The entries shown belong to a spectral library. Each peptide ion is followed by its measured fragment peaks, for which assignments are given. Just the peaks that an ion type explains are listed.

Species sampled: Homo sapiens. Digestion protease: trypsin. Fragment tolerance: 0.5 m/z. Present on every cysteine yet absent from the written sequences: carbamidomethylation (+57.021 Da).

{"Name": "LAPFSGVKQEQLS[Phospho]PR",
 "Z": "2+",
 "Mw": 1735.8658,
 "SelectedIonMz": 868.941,
 "mzs": [272.10,582.22,728.26,777.17,820.16,967.58,1066.74,1123.62,1298.77,1367.86],
 "intensities": [2,1,19,16,100,1,1,1,2,3],
 "assignment": ["y(2)","y(5)-H3PO4","y(12) 2+ or y(13)-H3PO4 2+","y(13) 2+","prec-H3PO4 2+","y(8)-H3PO4","y(9)-H3PO4","y(10)-H3PO4","b(12)","b(13)-H3PO4"]}
Posterior probability: 0.98